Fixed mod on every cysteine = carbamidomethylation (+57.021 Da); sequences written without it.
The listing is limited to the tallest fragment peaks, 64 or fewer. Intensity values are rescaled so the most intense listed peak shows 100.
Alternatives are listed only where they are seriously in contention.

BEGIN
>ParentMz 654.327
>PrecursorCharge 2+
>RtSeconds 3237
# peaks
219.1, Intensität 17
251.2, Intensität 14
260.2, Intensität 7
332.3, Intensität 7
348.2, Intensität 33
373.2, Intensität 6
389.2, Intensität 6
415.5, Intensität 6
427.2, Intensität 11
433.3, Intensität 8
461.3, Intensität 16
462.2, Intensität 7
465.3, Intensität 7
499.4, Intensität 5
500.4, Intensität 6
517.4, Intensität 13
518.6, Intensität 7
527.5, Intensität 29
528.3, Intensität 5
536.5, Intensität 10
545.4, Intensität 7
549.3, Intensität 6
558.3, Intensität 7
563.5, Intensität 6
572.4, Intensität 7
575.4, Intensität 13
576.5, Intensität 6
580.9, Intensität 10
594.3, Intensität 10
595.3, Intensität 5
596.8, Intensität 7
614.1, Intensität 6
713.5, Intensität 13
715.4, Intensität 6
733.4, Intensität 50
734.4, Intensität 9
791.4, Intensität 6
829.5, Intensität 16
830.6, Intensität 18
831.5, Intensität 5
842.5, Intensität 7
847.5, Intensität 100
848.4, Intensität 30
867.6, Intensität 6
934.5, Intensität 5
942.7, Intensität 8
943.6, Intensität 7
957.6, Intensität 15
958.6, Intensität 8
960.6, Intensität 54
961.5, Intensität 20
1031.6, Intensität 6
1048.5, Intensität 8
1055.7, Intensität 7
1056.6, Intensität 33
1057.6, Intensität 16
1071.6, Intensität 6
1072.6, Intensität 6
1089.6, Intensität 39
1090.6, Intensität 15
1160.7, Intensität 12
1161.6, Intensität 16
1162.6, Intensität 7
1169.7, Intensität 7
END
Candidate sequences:
#1 FAELNTDQEIK 99%
Modified residues: none
Chemical formula: C57H90N14O21
Calculated mass: 1306.6405 Da
Share of listed intensity explained: 66%
Backbone bonds with an ion: 9 of 10
Precursor neutral mass: 1306.639 Da
Cleavage: one end was not made by the enzyme
Order not shown by the fragments: T6-D7
Ion assignments: 260.2 y2, 389.2 y3, 517.4 y4, 733.4 y6, 847.5 y7, 960.6 y8, 1089.6 y9, 545.4 y9++, 1160.7 y10, 580.9 y10++, 219.1 b2, 348.2 b3, 461.3 b4, 575.4 b5, 791.4 b7, 1048.5 b9, 1161.6 b10, 499.4 y4-H2O, 500.4 y4-NH3, 715.4 y6-H2O, 829.5 y7-H2O, 1071.6 y9-H2O, 1072.6 y9-NH3, 536.5 y9-H2O++, 558.3 b5-NH3, 1031.6 b9-NH3, 433.3 a4, 462.2 b4 M+1, 576.5 b5 M+1, 734.4 y6 M+1, 848.4 y7 M+1, 961.5 y8 M+1, 1090.6 y9 M+1, 1162.6 b10 M+1

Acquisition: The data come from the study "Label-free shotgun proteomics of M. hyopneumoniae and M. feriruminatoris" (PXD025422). The study's record names Mesomycoplasma hyopneumoniae 232 and Mycoplasma feriruminatoris. Whole-proteome label-free shotgun comparison of a slow-growing mycoplasma (M. hyopneumoniae) and a fast-growing one (M. feriruminatoris) to study proteome features linked to growth rate. Cells of each species were grown in their own medium, lysed with urea or SDS buffer, with two biological replicates per condition and species. Experimental condition: strain: 232; material: cells; medium: Hayflick medium without glucose with 0.5% sodium pyruvate; time: 48 h growth. Peptides were produced with trypsin as the protease. Which instrument and fragmentation? LTQ Orbitrap Velos and CID. Expect fragment mass errors of up to 0.5 m/z.